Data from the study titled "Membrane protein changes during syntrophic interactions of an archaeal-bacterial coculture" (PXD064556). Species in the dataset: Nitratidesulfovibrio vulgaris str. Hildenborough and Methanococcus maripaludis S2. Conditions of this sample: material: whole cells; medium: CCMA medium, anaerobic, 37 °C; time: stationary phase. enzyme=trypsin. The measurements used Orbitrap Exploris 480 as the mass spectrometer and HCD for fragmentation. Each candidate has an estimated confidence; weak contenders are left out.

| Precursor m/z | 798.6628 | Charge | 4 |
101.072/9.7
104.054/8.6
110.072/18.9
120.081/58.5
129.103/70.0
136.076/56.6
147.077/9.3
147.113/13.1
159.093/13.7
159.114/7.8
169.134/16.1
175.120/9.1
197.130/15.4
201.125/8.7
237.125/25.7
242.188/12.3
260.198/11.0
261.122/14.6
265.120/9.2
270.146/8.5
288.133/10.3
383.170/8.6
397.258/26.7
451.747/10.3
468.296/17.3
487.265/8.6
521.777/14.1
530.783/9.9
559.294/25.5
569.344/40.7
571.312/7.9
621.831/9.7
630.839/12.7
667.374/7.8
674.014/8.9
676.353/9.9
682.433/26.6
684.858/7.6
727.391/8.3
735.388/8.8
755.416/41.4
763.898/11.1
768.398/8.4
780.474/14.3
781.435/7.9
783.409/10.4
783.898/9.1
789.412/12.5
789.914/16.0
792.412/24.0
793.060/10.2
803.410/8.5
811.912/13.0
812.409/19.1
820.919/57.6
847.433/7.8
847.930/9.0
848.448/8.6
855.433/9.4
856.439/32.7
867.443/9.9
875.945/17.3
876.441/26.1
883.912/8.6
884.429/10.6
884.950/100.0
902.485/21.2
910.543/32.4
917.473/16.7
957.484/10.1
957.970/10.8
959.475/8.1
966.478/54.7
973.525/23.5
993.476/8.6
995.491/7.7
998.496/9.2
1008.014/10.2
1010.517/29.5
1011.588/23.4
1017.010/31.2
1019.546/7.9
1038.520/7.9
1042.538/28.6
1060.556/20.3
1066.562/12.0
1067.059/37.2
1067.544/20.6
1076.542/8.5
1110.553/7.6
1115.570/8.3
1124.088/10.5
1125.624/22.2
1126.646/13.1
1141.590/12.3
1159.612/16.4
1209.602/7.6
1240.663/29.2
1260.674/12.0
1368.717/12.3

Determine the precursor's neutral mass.
Computed: 3190.622 Da. Method: (m/z − 1.00728) × 4.

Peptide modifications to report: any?
The answer is no.

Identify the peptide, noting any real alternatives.
LKAMDPVFASVTYGAGGGTQDNTLDITAHLK
Conf.: near certain, 99%

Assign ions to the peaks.
y18²⁺ 884.950 | y1-H2O 129.103 | immonium F 120.081 | y16²⁺ 820.919 | immonium Y 136.076 | y19²⁺ 966.478 | b7 755.416 | y5 569.344 | y17²⁺ 856.439 | y8 910.543 | y20²⁺ 1017.010 | y11 1240.663 | b10-H2O 1042.538 | y3 397.258 | y6 682.433 | y18-NH3²⁺ 876.441 | TY-CO internal 237.125 | b5 559.294 | y15²⁺ 792.412 | b9 973.525 | y9 1011.588 | y10 1125.624 | b8 902.485 | b10 1060.556 | y16-NH3²⁺ 812.409 | immonium H 110.072 | y4 468.296 | y18-H2O²⁺ 875.945 | PV-CO internal 169.134 | PV internal 197.130 | b10-H2O²⁺ 521.777 | y1 147.113 | y16-H2O²⁺ 811.912 | b12²⁺ 630.839 | y12 1368.717 | b2 242.188 | b12 1260.674 | y14²⁺ 763.898 | y2 260.198 | y19-NH3²⁺ 957.970 | y15-H2O²⁺ 783.409 | b8²⁺ 451.747 | y19-H2O²⁺ 957.484 | y12-NH3²⁺ 676.353 | b10²⁺ 530.783 | b12-H2O²⁺ 621.831 | immonium Q 101.072 | TY internal 265.120 | y15-NH3²⁺ 783.898 | y17-NH3²⁺ 847.930 | y13²⁺ 735.388 | VT internal 201.125 | immonium M 104.054 | b9²⁺ 487.265 | b11-H2O²⁺ 571.312 | y17-H2O²⁺ 847.433 | y12²⁺ 684.858

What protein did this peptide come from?
Methylenetetrahydrofolate reductase (metF, Q72DD2, Nitratidesulfovibrio vulgaris), residues 38 to 68.

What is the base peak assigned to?
You are looking at y18²⁺ at m/z 884.950, which corresponds to the last 18 residues (GAGGGTQDNTLDITAHLK), charge 2+.

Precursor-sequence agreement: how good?
theoretical_mz=798.6565; error=+7.9 ppm.